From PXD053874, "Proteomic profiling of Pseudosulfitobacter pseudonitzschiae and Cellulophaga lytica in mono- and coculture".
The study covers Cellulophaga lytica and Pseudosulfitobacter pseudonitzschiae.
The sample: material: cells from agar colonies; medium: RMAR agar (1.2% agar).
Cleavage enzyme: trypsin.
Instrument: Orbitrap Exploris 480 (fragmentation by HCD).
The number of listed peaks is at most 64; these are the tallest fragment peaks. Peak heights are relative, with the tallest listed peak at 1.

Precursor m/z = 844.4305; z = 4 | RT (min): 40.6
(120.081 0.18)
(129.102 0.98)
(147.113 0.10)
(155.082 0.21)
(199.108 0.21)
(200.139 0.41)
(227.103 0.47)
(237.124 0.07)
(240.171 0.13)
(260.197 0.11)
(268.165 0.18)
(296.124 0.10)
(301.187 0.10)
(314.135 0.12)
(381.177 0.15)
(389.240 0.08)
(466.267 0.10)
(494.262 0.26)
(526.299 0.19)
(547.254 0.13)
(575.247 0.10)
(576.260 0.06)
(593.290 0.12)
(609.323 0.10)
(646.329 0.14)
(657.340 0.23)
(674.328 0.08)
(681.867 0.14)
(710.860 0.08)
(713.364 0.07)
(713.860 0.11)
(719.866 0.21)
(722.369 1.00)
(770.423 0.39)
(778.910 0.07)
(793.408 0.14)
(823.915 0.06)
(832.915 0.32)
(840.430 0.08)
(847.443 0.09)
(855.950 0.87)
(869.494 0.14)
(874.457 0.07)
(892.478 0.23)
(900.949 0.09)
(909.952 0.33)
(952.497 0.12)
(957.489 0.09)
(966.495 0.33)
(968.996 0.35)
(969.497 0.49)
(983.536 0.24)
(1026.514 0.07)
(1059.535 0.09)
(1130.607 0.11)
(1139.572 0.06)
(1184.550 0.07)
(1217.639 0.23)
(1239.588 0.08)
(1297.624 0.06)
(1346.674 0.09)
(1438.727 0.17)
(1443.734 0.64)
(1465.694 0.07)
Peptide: AKTYESIVKGETMPEPGLPESFNVLMHELK, 99%
Monoisotopic mass: 3373.6938 Da; Precursor error: -0.3 ppm; Share of listed intensity explained: 89%; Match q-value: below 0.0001; Source protein: DNA-directed RNA polymerase subunit beta (rpoB, F0RA30); Position in protein: 1230-1259; Residues whose order the peaks leave open: A1-K2, Y4-E5, S6-I7, K9-M13, P14-E15, P16-G17
Fragment matches: 120.08 immonium F | 129.10 y1-H2O | 147.11 y1 | 155.08 int(PG) | 199.11 int(PE-CO) | 200.14 b2 | 227.10 int(PE) | 260.20 y2 | 268.17 int(PGL) | 296.12 int(PES-H2O) | 301.19 b3 | 314.14 int(PES) | 381.18 int(PEPG) | 389.24 y3 | 494.26 int(PEPGL) | 526.30 y4 | 575.25 int(PESFN) | 593.29 b5 | 609.32 y10^2+ | 646.33 y17^3+ | 657.34 y5 | 710.86 b13-H2O^2+ | 713.36 y12-H2O^2+ | 713.86 y12-NH3^2+ | 719.87 b13^2+ | 722.37 y12^2+ | 770.42 y6 | 778.91 y13^2+ | 793.41 b7 | 823.92 b15-H2O^2+ | 832.92 b15^2+ | 847.44 y15-NH3^2+ | 855.95 y15^2+ | 869.49 y7 | 892.48 b8 | 900.95 b17-H2O^2+ | 909.95 b17^2+ | 957.49 b18-H2O^2+ | 966.50 b18^2+ | 969.00 y17^2+ | 969.50 y17^2+ isotope | 983.54 y8 | 1130.61 y9 | 1217.64 y10 | 1346.67 y11 | 1438.73 b13 | 1443.73 y12